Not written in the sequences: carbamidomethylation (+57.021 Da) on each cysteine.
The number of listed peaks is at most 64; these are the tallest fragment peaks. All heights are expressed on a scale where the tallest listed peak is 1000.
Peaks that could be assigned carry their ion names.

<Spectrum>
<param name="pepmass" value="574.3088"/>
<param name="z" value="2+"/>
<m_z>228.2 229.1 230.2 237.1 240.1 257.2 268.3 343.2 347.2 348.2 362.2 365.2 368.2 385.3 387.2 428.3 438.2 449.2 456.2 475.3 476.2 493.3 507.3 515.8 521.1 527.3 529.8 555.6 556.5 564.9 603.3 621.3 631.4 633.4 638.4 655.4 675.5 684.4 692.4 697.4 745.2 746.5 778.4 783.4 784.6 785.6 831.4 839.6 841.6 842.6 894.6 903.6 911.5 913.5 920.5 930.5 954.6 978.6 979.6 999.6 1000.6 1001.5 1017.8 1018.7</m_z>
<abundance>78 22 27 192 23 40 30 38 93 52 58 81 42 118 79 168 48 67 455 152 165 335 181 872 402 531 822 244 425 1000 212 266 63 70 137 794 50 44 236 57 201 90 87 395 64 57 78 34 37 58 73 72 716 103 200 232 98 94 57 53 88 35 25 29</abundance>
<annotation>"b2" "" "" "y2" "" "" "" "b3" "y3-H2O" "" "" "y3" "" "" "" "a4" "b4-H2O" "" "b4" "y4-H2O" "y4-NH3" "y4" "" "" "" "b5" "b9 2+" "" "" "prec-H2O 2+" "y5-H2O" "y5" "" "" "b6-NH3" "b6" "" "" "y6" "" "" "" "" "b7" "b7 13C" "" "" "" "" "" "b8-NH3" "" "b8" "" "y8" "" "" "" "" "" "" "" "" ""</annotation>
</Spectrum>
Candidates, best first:
- VKDLAQQQFA, probability 99%
Error: -0.2 ppm
Specificity: one end was not made by the enzyme

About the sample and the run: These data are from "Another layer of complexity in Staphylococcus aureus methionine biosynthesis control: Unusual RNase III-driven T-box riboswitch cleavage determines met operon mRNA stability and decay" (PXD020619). Sample from Staphylococcus aureus subsp. aureus str. Newman. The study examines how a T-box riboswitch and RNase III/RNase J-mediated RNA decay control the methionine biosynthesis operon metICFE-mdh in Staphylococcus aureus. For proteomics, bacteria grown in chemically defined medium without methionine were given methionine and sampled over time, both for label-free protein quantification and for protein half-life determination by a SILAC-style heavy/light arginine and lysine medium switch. Recorded for this sample: strain: Newman; material: cells; medium: chemically defined medium without methionine; treatment: methionine addition after methionine deprivation; dose: 10 mM methionine. Protein digestion was performed with trypsin. MS2 resolution: low (0.5 m/z tolerance).